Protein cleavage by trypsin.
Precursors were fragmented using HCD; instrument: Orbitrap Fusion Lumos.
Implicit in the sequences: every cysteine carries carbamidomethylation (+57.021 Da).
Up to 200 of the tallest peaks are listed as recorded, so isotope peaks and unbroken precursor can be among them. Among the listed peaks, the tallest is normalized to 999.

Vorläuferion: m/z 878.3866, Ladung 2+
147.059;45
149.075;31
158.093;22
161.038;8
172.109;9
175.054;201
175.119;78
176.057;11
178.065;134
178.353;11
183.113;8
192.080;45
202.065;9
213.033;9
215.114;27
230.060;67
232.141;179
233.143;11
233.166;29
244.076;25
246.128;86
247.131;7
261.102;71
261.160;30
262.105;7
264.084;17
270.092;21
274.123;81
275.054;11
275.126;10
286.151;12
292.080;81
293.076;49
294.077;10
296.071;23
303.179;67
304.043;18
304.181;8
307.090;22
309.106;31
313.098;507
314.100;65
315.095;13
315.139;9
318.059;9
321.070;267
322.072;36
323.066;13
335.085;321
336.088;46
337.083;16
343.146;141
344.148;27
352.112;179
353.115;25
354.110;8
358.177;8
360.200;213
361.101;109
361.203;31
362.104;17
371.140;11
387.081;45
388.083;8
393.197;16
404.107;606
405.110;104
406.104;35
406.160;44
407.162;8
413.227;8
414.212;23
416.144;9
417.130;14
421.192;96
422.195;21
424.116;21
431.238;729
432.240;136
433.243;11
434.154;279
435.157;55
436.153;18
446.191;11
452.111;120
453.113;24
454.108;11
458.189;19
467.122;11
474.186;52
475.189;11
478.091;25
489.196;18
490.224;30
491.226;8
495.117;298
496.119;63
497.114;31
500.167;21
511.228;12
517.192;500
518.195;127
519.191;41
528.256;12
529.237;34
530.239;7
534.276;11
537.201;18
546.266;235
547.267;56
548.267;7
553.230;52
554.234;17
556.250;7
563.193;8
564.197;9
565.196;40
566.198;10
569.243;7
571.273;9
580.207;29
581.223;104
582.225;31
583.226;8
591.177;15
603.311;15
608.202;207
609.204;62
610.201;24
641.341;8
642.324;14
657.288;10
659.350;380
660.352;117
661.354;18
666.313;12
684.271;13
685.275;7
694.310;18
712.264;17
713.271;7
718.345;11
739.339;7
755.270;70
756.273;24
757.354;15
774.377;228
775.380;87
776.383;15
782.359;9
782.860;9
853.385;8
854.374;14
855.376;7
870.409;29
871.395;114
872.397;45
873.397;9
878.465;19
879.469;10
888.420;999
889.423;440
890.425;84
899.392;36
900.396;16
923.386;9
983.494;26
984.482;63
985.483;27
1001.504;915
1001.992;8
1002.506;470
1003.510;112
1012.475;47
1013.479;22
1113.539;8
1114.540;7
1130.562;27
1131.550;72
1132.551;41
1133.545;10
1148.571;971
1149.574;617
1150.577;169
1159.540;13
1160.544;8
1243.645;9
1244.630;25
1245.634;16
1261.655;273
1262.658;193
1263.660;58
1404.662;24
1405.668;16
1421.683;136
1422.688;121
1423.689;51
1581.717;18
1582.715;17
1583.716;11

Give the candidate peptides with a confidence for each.
1. (carb)-MCCLFINDLDAGAGR (high)

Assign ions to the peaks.
888.420  y9
1148.571  y11
1001.504  y10
431.238  y5
1149.574  y11 isotope
1002.506  y10 isotope
889.423  y9 isotope
659.350  y7
335.085  b2
495.117  b3
434.154  CCL internal
1261.655  y12
321.070  CC internal
546.266  y6
774.377  y8
360.200  y4
608.202  b4
175.054  b1
1262.658  y12 isotope
232.141  y2
1150.577  y11 2nd isotope
432.240  y5 isotope
1421.683  y13
1422.688  y13 isotope
660.352  y7 isotope
871.395  y9-NH3
1003.510  y10 2nd isotope
581.223  CCLF internal
421.192  CLF internal
775.380  y8 isotope
246.128  CL-CO internal
890.425  y9 2nd isotope
274.123  CL internal
175.119  y1
1131.550  y11-NH3
755.270  b5
303.179  y3
984.482  y10-NH3
496.119  b3 isotope
609.204  b4 isotope
1263.660  y12 2nd isotope
547.267  y6 isotope
435.157  CCL internal isotope
1423.689  y13 2nd isotope
293.076  CC-CO internal
336.088  b2 isotope
872.397  y9-NH3 isotope
147.059  a1
1132.551  y11-NH3 isotope
322.072  CC internal isotope
529.237  y6-NH3
361.203  y4 isotope
582.225  CCLF internal isotope
261.160  LF internal
870.409  y9-H2O
580.207  a4
233.166  LF-CO internal
215.114  y2-NH3
344.148  DLD internal
985.483  y10-NH3 isotope
1130.562  y11-H2O
983.494  y10-H2O
1244.630  y12-NH3
756.273  b5 isotope
1404.662  y13-NH3
414.212  y5-NH3
307.090  a2
158.093  y1-NH3
422.195  CLF internal isotope
458.189  NDLD internal
1581.717  y14
661.354  y7 2nd isotope
1582.715  y14 isotope
1405.668  y13-NH3 isotope
1245.634  y12-NH3 isotope
776.383  y8 2nd isotope
757.354  y8-NH3
642.324  y7-NH3
286.151  y3-NH3
528.256  y6-H2O
433.243  y5 2nd isotope
176.057  b1 isotope
467.122  a3
233.143  y2 isotope
534.276  CLFI internal
1583.716  y14 2nd isotope
1133.545  y11-NH3 2nd isotope
275.126  CL internal isotope
294.077  CC-CO internal isotope
782.359  y14-H2O 2+
782.860  y14-H2O 2+ isotope
1243.645  y12-H2O
873.397  y9-NH3 2nd isotope
304.181  y3 isotope
641.341  y7-H2O
583.226  CCLF internal 2nd isotope
530.239  y6-NH3 isotope
247.131  CL-CO internal isotope
548.267  y6 2nd isotope

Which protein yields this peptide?
Ribulose bisphosphate carboxylase/oxygenase activase, chloroplastic (RCA, P10896), residues 222 to 236; number of other genes with the same peptide: 1.

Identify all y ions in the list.
y1, y2, y3, y4, y5, y6, y7, y8, y9, y10, y11, y12, y13 and y14.

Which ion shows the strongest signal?
Identity of m/z 888.420: y9 - the last 9 residues (NDLDAGAGR), charge 1+.